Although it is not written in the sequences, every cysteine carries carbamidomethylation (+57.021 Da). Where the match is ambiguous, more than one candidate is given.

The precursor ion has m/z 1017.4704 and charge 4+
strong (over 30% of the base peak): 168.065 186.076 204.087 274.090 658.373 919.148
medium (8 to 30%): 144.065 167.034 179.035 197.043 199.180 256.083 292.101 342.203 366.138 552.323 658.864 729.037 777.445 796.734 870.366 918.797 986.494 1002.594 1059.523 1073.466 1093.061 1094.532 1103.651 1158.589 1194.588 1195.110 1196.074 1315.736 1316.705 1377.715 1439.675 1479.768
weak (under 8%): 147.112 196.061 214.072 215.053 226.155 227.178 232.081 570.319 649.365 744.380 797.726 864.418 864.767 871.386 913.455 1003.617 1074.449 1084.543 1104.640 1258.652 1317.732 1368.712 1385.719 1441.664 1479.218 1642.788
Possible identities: no reliable match

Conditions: Sampled organism(s): Homo sapiens. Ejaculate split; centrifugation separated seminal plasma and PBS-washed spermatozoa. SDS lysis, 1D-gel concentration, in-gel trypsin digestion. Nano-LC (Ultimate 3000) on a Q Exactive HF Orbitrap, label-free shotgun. Sample details: material: seminal plasma; clinical group: healthy normozoospermic fertile. Protein cleavage by trypsin. The instrument used was Q Exactive HF.